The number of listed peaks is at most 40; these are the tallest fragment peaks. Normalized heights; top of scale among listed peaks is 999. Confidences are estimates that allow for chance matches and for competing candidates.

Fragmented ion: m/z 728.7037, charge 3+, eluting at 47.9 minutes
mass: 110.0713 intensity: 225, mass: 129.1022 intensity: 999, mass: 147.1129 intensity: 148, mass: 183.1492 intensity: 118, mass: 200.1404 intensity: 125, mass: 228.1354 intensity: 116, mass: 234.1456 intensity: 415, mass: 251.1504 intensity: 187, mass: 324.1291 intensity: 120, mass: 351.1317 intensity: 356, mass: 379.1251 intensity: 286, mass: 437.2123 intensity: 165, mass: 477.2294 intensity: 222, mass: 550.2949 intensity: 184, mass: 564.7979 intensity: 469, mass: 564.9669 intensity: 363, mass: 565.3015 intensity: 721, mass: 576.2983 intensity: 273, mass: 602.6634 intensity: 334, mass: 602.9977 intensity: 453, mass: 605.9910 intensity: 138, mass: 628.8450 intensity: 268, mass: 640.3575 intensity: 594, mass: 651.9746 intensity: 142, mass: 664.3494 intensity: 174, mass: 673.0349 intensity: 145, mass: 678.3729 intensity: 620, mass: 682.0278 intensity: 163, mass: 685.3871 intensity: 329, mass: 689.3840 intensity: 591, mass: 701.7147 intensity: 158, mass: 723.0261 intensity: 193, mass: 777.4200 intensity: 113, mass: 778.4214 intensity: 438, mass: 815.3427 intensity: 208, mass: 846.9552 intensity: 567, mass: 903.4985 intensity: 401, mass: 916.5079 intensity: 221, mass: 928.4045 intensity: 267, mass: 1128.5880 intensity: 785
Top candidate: C(triox)NILHADIKPDNILVNESK
Certainty: 0.85
Other contenders: something else (0.15)
Calculated mass: 2183.0892 Da
Precursor mass error: +0.0 ppm
Protein's organism: Homo sapiens
Observed mass: 2183.089 Da
Peak labels:
immonium H: 110.0713
y1-H2O: 129.1022
y1: 147.1129
int(NI-CO): 200.1404
int(NI): 228.1354
y2: 234.1456
int(LH): 251.1504
int(HAD): 324.1291
a3: 351.1317
b3: 379.1251
int(LHAD): 437.2123
y4: 477.2294
y10^2+: 564.7979
y5: 576.2983
y16^3+: 602.6634
y16^3+ M+1: 602.9977
y11^2+: 628.8450
y17^3+: 640.3575
y18^3+: 678.3729
y12^2+: 685.3871
y6: 689.3840
precursor-NH3^3+: 723.0261
y14^2+: 778.4214
b7: 815.3427
y15^2+: 846.9552
y16^2+: 903.4985
y8: 916.5079
y10: 1128.5880

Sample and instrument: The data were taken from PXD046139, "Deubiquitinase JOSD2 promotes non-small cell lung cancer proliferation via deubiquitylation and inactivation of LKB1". The sample was taken from Homo sapiens. Sample details: material: cell lysate affinity pull-down. Enzymatic digestion was performed using trypsin. Measured on Q Exactive Plus (HCD).